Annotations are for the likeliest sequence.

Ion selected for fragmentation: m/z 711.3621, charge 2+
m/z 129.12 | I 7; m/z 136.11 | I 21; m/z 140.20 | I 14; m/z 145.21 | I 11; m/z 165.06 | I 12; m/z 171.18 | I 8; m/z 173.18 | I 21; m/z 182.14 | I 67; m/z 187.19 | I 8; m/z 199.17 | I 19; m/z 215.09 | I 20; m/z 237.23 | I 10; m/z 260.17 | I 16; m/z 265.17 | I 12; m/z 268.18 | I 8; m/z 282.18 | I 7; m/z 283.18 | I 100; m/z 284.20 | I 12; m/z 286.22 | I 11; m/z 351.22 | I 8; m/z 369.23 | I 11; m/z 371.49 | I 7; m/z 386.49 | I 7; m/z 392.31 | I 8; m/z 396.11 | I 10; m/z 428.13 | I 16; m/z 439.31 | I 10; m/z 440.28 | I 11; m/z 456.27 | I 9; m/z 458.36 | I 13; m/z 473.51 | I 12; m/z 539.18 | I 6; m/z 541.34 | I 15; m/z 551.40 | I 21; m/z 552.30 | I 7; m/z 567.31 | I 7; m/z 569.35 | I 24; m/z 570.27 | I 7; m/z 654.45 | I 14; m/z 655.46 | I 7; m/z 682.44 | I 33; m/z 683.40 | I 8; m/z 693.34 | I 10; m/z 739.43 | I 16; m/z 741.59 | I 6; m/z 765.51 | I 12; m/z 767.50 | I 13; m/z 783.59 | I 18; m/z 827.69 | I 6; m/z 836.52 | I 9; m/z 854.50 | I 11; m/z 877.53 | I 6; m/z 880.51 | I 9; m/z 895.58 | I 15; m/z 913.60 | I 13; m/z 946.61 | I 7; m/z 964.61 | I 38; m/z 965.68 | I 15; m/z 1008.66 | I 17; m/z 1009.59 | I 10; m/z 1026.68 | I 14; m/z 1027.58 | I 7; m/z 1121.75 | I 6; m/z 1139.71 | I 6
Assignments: Y immonium (136.11), a2 (145.21), b2 (173.18), y1 (182.14), b3 (260.17), y2-H2O (265.17), y2 (283.18), b5-H2O (440.28), b5 (458.36), y6 (683.40), b8 (739.43), b10-H2O (895.58), b10 (913.60), y9-H2O (946.61), y9 (964.61), y9 M+1 (965.68), b11-H2O (1008.66), b11-H2O M+1 (1009.59), b11 (1026.68), b11 M+1 (1027.58), b12-H2O (1121.75), b12 (1139.71)
Assignment: TASPTPPSSSIITY
Certainty: confident
Other candidates: none
PTMs: none | Molecular formula: C63H100N14O23 | Theoretical neutral mass: 1420.7086 Da | Explained intensity: 48% | Bond coverage: 8 of 13 | From protein: Serine/threonine-protein kinase tousled-like 1 (TLK1, Q9UKI8) | Protein's organism: Homo sapiens | Observed mass: 1420.710 Da | Residues whose order the peaks leave open: T1-A2, P4-T5, P6-S8

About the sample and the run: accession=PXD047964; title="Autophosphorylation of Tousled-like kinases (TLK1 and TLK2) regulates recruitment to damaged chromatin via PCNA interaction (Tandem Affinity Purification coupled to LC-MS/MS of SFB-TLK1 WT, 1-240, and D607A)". The analysed material came from Homo sapiens. Sample conditions: strain: HEK293T; material: cells; treatment: tandem affinity purification with SFB-TLK1 bait; extract: streptavidin and S-protein affinity purified complexes. Proteins were subjected to digestion with trypsin. Tandem mass spectra were obtained on Orbitrap Fusion Lumos. MS2 resolution: low (0.5 m/z tolerance).